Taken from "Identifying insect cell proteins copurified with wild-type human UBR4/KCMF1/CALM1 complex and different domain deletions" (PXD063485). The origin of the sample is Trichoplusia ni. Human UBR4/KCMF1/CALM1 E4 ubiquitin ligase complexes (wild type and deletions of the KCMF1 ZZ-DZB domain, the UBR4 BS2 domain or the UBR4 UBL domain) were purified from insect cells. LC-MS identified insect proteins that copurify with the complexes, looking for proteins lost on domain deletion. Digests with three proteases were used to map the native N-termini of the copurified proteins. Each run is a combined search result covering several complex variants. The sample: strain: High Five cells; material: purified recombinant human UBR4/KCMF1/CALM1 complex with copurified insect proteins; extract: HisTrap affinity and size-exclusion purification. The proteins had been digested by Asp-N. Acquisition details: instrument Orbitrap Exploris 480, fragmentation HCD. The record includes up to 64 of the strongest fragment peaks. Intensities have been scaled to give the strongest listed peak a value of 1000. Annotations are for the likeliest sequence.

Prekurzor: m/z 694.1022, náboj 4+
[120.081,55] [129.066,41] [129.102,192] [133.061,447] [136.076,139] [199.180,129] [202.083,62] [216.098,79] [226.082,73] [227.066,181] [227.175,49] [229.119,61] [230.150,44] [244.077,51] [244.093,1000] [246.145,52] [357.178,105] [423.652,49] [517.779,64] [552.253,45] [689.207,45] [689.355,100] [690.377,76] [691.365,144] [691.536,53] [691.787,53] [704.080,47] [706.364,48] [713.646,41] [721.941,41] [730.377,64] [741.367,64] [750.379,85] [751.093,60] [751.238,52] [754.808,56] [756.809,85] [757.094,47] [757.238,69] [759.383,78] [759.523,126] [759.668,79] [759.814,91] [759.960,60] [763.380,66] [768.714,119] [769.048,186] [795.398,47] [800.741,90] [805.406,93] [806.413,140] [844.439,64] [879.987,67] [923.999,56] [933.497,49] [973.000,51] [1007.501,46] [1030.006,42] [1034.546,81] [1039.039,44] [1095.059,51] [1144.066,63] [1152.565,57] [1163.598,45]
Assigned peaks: {"246.15": "y2 +NL", "690.38": "y7", "805.41": "y8 +D", "933.50": "y9 +K", "1034.55": "y10 +T", "517.78": "y10++", "1163.60": "y11 +E", "689.36": "y13++ +TI", "879.99": "y17++", "1095.06": "y21++", "730.38": "y21+++", "1152.57": "y22++ +D", "768.71": "y22+++", "806.41": "y23+++ +L", "244.09": "b2 +DQ", "357.18": "b3 +I", "229.12": "y2-NH3", "1144.07": "y22-NH3++", "226.08": "b2-H2O", "227.07": "b2-NH3", "216.10": "a2", "199.18": "internal-IL-CO", "202.08": "internal-SN", "227.18": "internal-IL", "230.15": "internal-TK", "769.05": "y22+++ iso1"}
Candidate sequences: {"DQILDNNDSGPKVTIETKDSKAASNL": "90%"}
Explained intensity: 51% | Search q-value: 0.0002 | Protein match: Centrosome-associated zinc finger protein CP190 (LOC113503303, A0A7E5WJU0) | Position in protein: 330-355 | Observed mass: 2772.380 Da | Order not fixed by the main ion series: D1-Q2, N6-S9, G10-V13, T14-I15, S20-S24, N25-L26